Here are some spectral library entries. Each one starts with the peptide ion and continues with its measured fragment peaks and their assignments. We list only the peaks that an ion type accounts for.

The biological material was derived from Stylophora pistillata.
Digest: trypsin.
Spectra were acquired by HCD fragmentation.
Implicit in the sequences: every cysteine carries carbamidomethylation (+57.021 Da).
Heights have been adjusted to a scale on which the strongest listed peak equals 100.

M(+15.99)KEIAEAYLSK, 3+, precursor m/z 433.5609
129.102		100 "y1-H2O"
130.087		18 "y1-NH3"
136.076		99 "imm(Y)"
147.113		43 "y1"
173.092		11 "internal AE-CO"
173.128		12 "internal LS-CO"
201.087		16 "internal AE"
201.123		10 "internal LS"
207.112		24 "internal AY-CO"
212.139		5 "b2-CH4SO"
216.134		12 "y2-H2O"
234.145		52 "y2"
235.107		6 "internal AY"
276.138		11 "b2"
347.229		23 "y3"
405.180		20 "b3"
510.295		36 "y4"
512.273		4 "y9++"
518.262		24 "b4"
581.329		38 "y5"
589.303		16 "b5"
692.360		14 "y6-H2O"
710.367		22 "y6"
Match confidence: 99%

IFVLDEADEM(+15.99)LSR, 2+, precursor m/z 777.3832
120.081		31 "imm(F)"
173.129		7 "internal LS-CO"
175.120		12 "y1"
185.165		14 "internal VL-CO"
201.088		5 "internal EA"
201.123		10 "internal LS"
213.160		12 "internal VL"
219.150		7 "internal FV-CO"
229.118		6 "internal LD"
233.165		54 "a2"
247.145		7 "internal FV"
261.160		100 "b2"
360.229		31 "b3"
522.271		5 "y4"
587.319		8 "y5-CH4SO"
651.314		11 "y5"
702.344		7 "y6-CH4SO"
766.339		14 "y6"
773.380		10 "y7-CH4SO"
837.377		20 "y7"
902.422		14 "y8-CH4SO"
966.418		18 "y8"
1017.446		30 "y9-CH4SO"
1081.447		44 "y9"
1130.536		31 "y10-CH4SO"
1194.533		41 "y10"
1229.601		18 "y11-CH4SO"
1293.598		25 "y11"
Match confidence: 99%